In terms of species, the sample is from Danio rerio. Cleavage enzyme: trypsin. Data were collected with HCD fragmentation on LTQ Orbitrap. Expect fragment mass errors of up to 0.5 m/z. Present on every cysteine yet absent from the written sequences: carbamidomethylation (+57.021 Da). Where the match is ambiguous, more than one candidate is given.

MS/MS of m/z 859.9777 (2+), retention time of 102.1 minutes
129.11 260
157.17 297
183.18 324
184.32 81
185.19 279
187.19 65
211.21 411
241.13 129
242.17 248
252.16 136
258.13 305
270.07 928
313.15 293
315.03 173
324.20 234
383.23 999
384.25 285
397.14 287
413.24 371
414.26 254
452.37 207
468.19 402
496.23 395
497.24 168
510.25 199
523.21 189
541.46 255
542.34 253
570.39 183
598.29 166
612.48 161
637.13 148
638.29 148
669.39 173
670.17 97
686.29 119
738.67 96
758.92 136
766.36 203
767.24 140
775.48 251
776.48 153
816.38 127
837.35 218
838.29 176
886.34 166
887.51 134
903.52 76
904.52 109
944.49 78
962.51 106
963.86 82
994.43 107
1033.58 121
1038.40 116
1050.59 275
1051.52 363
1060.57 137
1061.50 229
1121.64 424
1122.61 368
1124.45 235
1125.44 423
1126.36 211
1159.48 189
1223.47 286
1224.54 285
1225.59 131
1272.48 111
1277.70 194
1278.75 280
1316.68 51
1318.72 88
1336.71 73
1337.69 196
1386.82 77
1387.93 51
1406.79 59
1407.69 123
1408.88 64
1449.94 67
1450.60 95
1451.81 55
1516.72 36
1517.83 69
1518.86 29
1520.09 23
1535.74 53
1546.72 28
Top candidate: ALQEGVAFQYAKPLLA
How sure: very strong, 99%
Modifications: none; Chemical formula: C81H127N19O22; Calculated monoisotopic mass: 1717.9403 Da; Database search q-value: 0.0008; Measured neutral mass: 1717.941 Da; Cleavage: one end was not made by the enzyme; Order not shown by the fragments: A1-L2, G5-V6, P13-A16
Annotated peaks: [(413.24, "y4"), (541.46, "y5"), (612.48, "y6"), (775.48, "y7"), (903.52, "y8"), (452.37, "y8 2+"), (1050.59, "y9"), (1121.64, "y10"), (1277.70, "y12"), (1406.79, "y13"), (185.19, "b2"), (313.15, "b3"), (598.29, "b6"), (669.39, "b7"), (816.38, "b8"), (944.49, "b9"), (1033.58, "y9-NH3"), (1517.83, "y14-NH3"), (1386.82, "b13-NH3"), (157.17, "a2"), (570.39, "a6"), (758.92, "b14 2+ or y14-H2O 2+"), (776.48, "y7 isotope"), (1122.61, "y10 isotope"), (1387.93, "b13-NH3 isotope"), (1518.86, "y14-NH3 isotope")]